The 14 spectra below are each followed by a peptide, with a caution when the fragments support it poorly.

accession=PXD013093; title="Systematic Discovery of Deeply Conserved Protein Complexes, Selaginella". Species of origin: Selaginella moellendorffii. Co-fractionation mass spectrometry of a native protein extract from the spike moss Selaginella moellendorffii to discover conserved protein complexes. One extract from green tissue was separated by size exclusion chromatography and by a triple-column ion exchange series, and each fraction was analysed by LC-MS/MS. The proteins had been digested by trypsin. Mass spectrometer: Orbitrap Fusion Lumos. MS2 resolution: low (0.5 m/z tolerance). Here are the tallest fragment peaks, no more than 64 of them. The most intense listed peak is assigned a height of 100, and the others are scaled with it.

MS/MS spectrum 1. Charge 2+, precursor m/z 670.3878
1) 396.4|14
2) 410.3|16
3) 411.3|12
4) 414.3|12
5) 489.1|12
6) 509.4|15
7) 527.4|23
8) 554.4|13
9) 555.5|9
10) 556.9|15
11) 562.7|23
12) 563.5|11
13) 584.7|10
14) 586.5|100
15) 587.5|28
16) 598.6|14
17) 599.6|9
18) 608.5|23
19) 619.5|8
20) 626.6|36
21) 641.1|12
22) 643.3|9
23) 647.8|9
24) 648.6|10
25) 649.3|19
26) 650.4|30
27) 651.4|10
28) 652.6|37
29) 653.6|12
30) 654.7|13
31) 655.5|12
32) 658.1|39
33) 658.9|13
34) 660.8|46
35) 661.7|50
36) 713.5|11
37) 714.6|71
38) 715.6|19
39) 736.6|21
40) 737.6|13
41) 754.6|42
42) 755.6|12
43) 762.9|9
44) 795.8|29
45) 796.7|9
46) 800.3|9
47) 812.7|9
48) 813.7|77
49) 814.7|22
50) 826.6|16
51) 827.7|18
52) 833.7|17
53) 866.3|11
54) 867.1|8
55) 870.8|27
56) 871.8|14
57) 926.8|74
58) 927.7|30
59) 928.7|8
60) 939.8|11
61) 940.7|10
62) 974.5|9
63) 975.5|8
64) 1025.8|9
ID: AGVSVIVQPGGSIR
Estimated probability: 99%
Mods: none
Molecular formula: C58H102N18O18
Identified fragments: y6 586.5 | y7 714.6 | y8 813.7 | y9 926.8 | y10 1025.8 | b5 414.3 | b6 527.4 | b7 626.6 | b8 754.6 | b5-H2O 396.4 | b6-H2O 509.4 | b7-H2O 608.5 | b8-H2O 736.6 | precursor-H2O 2+ 661.7 | y6 iso1 587.5 | y7 iso1 715.6 | b8 iso1 755.6 | y8 iso1 814.7 | y9 iso1 927.7

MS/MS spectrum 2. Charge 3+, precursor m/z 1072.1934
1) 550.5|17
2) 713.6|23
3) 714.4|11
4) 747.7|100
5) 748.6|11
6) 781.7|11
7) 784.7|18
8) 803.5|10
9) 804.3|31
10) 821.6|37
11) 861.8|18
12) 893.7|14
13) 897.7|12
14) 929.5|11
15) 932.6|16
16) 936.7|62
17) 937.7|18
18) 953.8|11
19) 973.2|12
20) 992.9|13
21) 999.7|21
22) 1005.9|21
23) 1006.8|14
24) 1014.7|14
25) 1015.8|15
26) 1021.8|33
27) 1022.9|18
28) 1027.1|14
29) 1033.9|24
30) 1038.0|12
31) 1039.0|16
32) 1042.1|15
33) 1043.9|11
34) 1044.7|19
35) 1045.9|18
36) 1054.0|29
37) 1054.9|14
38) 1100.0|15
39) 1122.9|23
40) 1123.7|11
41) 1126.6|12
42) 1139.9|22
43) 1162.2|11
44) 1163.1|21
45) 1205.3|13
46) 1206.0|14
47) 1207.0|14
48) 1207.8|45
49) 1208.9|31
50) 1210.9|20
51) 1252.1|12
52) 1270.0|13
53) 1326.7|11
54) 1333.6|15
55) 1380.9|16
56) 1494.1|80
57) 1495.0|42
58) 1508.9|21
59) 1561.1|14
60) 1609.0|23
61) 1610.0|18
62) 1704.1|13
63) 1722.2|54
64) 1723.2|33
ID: AFTMLLESAEDTALDIPDAANQLAYFLDR
Estimated probability: 99%
Mods: none
Molecular formula: C143H220N34O48S
Identified fragments: y4 550.5 | y5 713.6 | y6 784.7 | y7 897.7 | y9 1139.9 | y10 1210.9 | y14 2+ 804.3 | y15 1722.2 | y17 2+ 953.8 | y22 2+ 1205.3 | y23 2+ 1270.0 | b8 893.7 | b13 1380.9 | b14 2+ 747.7 | b15 1609.0 | b20 2+ 1039.0 | b24 2+ 1252.1 | b25 2+ 1333.6 | y9-NH3 1122.9 | a9 936.7 | y15 2+ or b16 2+ 861.8 | y13 or b14 1494.1 | b16-H2O or y15-H2O 1704.1 | y9-NH3 iso1 1123.7 | b15 iso1 1610.0 | y15 iso1 1723.2

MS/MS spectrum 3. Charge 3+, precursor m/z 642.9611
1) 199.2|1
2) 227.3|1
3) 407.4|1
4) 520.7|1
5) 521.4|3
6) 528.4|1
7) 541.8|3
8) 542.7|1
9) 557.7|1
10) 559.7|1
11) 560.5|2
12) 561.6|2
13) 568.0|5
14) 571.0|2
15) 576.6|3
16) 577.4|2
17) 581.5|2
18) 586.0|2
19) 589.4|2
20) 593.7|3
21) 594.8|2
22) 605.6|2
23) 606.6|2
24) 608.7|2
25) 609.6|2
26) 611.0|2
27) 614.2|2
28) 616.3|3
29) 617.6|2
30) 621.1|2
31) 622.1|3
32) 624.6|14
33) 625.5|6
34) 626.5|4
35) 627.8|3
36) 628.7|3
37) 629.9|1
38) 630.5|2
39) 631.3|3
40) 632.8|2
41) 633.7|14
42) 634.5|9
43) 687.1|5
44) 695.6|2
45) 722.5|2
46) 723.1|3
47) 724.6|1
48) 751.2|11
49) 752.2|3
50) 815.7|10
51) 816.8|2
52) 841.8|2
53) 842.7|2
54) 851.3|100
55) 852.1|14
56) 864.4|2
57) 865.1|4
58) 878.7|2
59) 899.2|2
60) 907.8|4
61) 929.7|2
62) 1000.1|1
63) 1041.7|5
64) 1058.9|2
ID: LIAEGAGEEDEDADSHLR
Estimated probability: 99%
Mods: none
Molecular formula: C78H123N23O34
Identified fragments: y10 2+ 593.7 | y13 2+ 722.5 | y14 2+ 751.2 | y15 2+ 815.7 | y16 2+ 851.3

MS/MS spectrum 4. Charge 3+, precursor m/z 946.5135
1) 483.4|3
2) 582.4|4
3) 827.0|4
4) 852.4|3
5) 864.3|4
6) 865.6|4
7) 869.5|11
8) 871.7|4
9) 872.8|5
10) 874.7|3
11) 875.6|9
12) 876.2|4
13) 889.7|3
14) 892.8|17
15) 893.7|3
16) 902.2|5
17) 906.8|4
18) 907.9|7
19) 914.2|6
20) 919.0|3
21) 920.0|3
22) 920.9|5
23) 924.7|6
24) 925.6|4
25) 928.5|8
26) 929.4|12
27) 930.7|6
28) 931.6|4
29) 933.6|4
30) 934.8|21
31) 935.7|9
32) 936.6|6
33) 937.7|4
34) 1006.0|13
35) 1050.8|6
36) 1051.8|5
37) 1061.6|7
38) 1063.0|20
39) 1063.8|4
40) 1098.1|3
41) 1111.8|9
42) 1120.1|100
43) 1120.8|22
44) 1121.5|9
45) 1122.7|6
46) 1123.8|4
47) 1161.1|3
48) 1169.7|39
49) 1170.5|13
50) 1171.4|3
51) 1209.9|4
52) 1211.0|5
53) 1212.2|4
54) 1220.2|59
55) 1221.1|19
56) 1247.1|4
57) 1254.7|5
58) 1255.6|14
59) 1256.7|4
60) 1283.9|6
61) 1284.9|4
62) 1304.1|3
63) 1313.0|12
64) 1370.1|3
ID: VDGGATVNNLLMQIQADLLGTDVVRPK
Estimated probability: 90%
Mods: none
Molecular formula: C122H209N35O40S
Identified fragments: y15 2+ 827.0 | y16 2+ 892.8 | y18 2+ 1006.0 | y23 2+ 1255.6 | y25 3+ 875.6 | b22 2+ 1120.8 | b22-H2O 2+ 1111.8 | b21 2+ or y19 2+ 1063.0

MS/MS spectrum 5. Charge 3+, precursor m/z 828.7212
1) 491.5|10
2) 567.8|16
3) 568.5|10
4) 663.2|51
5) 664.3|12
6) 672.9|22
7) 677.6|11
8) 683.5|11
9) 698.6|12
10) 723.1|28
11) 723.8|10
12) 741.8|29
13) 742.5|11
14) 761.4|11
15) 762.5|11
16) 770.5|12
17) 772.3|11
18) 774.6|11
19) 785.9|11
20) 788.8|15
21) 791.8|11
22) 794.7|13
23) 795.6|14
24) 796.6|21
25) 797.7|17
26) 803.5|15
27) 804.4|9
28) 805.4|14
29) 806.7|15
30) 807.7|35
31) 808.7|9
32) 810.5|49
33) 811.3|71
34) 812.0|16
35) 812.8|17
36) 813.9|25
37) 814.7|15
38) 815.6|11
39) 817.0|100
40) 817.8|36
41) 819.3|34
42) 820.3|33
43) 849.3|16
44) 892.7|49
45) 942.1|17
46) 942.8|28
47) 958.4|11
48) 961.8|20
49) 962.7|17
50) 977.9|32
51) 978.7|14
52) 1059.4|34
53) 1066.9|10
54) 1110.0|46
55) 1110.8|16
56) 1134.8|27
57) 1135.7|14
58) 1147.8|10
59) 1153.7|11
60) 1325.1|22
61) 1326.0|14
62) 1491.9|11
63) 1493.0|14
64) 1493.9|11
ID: EHTYAVSGPFGGFPTEPDYEKR
Estimated probability: 90%
Mods: none
Molecular formula: C113H158N28O36
Identified fragments: y6 807.7 | y9 1134.8 | y12 2+ 698.6 | y13 2+ 772.3 | y15 2+ 849.3 | y16 2+ 892.7 | y17 2+ 942.1 | y18 2+ 977.9 | y19 2+ 1059.4 | b6-H2O 683.5 | b7-H2O 770.5 | y6 iso1 808.7 | y9 iso1 1135.7

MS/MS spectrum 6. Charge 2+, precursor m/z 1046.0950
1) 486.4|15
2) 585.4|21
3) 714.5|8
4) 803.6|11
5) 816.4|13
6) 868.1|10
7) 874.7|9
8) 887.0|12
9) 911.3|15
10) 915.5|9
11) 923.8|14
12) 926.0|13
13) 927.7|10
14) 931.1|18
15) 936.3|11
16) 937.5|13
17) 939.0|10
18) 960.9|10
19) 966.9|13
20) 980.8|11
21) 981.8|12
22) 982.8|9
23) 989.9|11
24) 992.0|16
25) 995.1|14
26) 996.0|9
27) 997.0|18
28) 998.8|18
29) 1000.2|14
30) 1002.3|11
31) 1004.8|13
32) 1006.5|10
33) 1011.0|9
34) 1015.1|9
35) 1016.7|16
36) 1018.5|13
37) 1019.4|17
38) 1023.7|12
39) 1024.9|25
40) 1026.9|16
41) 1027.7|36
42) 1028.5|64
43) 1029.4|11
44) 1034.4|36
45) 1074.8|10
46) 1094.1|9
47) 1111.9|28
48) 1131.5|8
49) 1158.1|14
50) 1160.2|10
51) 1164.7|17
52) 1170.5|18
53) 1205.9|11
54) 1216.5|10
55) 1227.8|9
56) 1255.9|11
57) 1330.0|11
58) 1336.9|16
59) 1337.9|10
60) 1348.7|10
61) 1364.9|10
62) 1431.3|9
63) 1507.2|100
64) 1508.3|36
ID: DLQEVPANILANVEILLAR
Estimated probability: 90%
Mods: none
Molecular formula: C93H159N25O29
Identified fragments: y6 714.5 | y8 927.7 | y9 998.8 | y10 1111.9 | y14 1507.2 | y15 2+ 803.6 | b4 486.4 | b5 585.4 | b11 1164.7 | b9 or y9-H2O 980.8 | y14 iso1 1508.3

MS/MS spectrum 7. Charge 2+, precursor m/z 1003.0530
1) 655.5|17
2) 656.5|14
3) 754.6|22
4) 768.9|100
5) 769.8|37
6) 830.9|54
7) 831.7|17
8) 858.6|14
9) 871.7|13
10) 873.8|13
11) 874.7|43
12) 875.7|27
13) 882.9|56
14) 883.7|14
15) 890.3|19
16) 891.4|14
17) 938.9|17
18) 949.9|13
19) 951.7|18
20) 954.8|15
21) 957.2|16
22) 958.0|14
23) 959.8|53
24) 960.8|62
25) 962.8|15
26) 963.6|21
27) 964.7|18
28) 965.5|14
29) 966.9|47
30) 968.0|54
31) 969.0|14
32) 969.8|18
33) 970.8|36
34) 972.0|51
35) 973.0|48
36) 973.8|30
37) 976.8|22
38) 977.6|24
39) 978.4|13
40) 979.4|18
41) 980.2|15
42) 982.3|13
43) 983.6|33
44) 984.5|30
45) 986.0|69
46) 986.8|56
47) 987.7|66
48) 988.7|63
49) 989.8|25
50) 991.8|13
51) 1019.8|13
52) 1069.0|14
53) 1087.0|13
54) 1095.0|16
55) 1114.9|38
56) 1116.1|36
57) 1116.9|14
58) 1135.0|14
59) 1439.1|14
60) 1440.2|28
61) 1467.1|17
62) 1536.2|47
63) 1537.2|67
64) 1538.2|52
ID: LQNNPPNLIPEESLVVTK
Estimated probability: 60%
Identified fragments: y14 2+ 768.9 | y16 2+ 882.9

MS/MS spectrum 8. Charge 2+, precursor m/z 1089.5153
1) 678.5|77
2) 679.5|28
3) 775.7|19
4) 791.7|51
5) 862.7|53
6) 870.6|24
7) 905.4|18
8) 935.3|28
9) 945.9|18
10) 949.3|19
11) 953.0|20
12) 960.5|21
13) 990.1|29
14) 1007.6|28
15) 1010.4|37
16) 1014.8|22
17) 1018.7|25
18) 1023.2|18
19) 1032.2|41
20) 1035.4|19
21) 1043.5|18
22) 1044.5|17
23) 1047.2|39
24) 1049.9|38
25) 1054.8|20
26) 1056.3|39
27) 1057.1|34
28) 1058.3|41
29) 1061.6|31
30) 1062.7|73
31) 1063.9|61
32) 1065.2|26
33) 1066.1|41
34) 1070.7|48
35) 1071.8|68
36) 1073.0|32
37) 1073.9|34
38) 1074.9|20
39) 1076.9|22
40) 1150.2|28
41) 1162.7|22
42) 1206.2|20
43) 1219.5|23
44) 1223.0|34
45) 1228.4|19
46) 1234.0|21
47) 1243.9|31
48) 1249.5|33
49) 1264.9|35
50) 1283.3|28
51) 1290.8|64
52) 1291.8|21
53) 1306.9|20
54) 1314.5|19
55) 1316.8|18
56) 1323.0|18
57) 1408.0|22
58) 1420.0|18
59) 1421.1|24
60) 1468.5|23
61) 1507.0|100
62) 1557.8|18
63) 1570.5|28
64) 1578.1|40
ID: EEGTALASEGGDQAAISSLESR
Estimated probability: 90%
Mods: none
Molecular formula: C87H144N26O39
Identified fragments: y6 678.5 | y7 791.7 | y8 862.7 | y10 1061.6 | y12 1234.0 | y13 1290.8 | y14 1420.0 | y15 1507.0 | y16 1578.1 | b14 1316.8 | b9-H2O 870.6 | y6 iso1 679.5 | y13 iso1 1291.8

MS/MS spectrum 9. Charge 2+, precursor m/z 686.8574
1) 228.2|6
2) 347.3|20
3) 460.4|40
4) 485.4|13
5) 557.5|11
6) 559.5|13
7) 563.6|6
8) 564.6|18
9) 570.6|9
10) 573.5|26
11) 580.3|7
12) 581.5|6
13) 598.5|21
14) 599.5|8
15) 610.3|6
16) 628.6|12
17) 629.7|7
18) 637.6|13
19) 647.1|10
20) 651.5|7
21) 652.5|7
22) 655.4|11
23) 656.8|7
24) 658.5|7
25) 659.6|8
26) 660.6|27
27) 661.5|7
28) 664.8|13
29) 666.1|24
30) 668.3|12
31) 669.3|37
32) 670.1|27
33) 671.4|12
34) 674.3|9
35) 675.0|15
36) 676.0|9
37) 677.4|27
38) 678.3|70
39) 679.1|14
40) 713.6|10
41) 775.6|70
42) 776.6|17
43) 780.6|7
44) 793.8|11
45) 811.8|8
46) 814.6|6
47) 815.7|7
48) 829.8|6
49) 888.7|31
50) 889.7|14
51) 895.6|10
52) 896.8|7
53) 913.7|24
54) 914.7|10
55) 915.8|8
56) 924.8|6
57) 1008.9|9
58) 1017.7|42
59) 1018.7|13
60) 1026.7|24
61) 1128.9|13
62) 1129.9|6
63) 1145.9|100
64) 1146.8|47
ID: VQQEIDTVLGDR
Estimated probability: 99%
Mods: none
Molecular formula: C57H97N17O22
Identified fragments: y3 347.3 | y4 460.4 | y5 559.5 | y6 660.6 | y7 775.6 | y8 888.7 | y9 1017.7 | y10 1145.9 | y10 2+ 573.5 | y11 2+ 637.6 | b2 228.2 | b4 485.4 | b5 598.5 | b6 713.6 | b7 814.6 | b8 913.7 | b9 1026.7 | y10-H2O 2+ 564.6 | b8-H2O 895.6 | precursor-H2O 2+ 678.3 | b5 iso1 599.5 | y6 iso1 661.5 | y7 iso1 776.6 | y8 iso1 889.7 | b8-H2O iso1 896.8 | b8 iso1 914.7 | y9 iso1 1018.7 | y10 iso1 1146.8

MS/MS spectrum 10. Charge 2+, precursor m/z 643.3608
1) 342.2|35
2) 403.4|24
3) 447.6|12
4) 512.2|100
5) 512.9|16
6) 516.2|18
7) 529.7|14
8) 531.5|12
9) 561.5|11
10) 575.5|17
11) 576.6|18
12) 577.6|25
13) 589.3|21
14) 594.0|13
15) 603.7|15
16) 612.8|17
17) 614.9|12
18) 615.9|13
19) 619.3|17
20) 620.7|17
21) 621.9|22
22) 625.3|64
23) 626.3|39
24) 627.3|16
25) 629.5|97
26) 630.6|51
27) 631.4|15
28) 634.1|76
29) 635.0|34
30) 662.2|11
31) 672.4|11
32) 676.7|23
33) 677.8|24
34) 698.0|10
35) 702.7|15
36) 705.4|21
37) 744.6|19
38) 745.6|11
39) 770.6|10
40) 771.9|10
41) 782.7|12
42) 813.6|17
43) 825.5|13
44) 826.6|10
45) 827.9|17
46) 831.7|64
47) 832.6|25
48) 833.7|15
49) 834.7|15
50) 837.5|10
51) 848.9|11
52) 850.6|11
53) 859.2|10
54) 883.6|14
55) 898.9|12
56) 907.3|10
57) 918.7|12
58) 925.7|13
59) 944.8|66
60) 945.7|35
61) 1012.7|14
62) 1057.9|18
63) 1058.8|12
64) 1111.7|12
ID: NNLLSDLLEVR
Estimated probability: 99%
Mods: none
Molecular formula: C55H96N16O19
Identified fragments: y3 403.4 | y5 629.5 | y6 744.6 | y7 831.7 | y8 944.8 | y9 1057.9 | y9 2+ 529.7 | b3 342.2 | b7 770.6 | b8 883.6 | b9 1012.7 | b10 1111.7 | precursor-H2O 2+ 634.1 | y5 iso1 630.6 | y6 iso1 745.6 | y7 iso1 832.6 | y8 iso1 945.7 | y9 iso1 1058.8

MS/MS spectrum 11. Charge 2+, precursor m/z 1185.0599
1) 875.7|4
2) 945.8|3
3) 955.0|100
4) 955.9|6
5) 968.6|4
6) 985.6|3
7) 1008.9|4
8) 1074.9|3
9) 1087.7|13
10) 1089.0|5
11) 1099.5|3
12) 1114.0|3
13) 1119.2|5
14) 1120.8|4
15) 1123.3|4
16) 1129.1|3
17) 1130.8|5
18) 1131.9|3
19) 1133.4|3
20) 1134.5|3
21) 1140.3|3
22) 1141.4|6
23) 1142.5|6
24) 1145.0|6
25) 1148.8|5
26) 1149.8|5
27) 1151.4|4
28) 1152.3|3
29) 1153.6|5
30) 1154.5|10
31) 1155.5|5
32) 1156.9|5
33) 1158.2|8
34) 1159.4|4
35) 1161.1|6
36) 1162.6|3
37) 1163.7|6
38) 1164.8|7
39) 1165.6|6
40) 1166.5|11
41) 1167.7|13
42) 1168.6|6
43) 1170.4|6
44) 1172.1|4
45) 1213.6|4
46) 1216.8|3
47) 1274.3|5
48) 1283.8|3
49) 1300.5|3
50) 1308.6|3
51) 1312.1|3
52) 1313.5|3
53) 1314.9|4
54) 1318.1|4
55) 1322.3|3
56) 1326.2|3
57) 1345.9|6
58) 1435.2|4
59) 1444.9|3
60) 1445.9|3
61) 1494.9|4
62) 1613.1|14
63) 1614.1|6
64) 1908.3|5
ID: ESSSAPPTPAVEEPDFPDEIVR
Estimated probability: 90%
Mods: none
Molecular formula: C103H157N25O39
Protein: Sigma 54 modulation/S30EA ribosomal protein C-terminal domain-containing protein (SELMODRAFT_175159, D8RXJ5)
Identified fragments: y7 875.7 | y9 1087.7 | y10 1216.8 | y11 1345.9 | y12 1444.9 | y14 1613.1 | y17 1908.3 | y17 2+ 955.0 | b12 1153.6 | b15 1494.9 | y12 iso1 1445.9 | y14 iso1 1614.1

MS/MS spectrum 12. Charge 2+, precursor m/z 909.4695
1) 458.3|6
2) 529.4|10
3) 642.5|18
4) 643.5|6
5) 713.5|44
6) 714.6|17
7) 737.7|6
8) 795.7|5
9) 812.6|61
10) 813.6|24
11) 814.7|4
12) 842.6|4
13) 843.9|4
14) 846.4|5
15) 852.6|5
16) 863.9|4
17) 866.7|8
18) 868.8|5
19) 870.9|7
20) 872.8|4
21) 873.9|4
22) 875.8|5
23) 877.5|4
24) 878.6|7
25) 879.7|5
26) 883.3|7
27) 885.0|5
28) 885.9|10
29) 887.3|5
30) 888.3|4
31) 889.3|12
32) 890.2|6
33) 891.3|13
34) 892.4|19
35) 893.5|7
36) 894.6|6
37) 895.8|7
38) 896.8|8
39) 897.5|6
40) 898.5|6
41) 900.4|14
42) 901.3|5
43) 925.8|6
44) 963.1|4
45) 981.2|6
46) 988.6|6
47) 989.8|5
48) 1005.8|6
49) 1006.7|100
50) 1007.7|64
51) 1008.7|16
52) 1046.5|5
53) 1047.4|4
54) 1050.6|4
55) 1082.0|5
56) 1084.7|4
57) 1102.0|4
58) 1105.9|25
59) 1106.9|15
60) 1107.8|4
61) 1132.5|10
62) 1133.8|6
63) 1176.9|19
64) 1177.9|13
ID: [Acetyl]-GSEAAAIAVPDGPPTPTPK
Estimated probability: 90%
Mods: acetylation on the N-terminus
Molecular formula: C80H128N20O28
Identified fragments: y7 737.7 | y10 1006.7 | y11 1105.9 | y12 1176.9 | b5 458.3 | b6 529.4 | b7 642.5 | b8 713.5 | b9 812.6 | y10-H2O 988.6 | precursor-H2O 2+ 900.4 | b7 iso1 643.5 | b8 iso1 714.6 | b9 iso1 813.6 | y10 iso1 1007.7 | y11 iso1 1106.9 | y12 iso1 1177.9

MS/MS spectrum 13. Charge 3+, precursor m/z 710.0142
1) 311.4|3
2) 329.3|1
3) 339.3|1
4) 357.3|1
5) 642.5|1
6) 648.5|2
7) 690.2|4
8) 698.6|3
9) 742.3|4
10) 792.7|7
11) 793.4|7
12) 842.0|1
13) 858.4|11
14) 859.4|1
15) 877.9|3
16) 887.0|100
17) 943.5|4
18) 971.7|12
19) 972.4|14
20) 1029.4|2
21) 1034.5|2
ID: ADGLGMTASIVDPDKFEFSK
Estimated probability: 90%
Mods: none
Molecular formula: C94H146N22O32S
Identified fragments: y13 2+ 742.3 | y14 2+ 792.7 | y17 2+ 943.5 | y18 2+ 971.7 | y19 2+ 1029.4

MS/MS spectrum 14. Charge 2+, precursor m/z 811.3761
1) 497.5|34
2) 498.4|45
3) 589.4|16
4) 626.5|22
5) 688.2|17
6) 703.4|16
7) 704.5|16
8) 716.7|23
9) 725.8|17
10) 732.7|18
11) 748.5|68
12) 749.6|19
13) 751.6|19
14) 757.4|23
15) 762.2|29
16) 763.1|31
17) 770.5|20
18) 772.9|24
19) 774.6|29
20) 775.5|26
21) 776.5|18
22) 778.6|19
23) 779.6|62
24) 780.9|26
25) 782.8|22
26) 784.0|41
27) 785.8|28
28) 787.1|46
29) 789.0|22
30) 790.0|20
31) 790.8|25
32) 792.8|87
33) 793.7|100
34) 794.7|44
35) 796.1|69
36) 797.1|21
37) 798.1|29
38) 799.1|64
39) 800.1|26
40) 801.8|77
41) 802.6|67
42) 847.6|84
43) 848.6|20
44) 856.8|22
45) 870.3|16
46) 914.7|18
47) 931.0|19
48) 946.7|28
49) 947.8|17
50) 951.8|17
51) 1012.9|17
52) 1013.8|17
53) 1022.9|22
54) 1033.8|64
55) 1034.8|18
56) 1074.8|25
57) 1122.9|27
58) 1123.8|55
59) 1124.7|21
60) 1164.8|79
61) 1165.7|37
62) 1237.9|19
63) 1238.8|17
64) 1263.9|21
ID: TGAEVMSVVNEDENK
Estimated probability: 99%
Mods: none
Molecular formula: C65H108N18O28S
Protein: Peptidase M16C associated domain-containing protein (SELMODRAFT_419272, D8S8E0)
Identified fragments: y6 748.5 | y7 847.6 | y8 946.7 | y9 1033.8 | y10 1164.8 | y13 2+ 732.7 | b6 589.4 | y6 iso1 749.6 | y7 iso1 848.6 | y8 iso1 947.8 | y9 iso1 1034.8 | y10 iso1 1165.7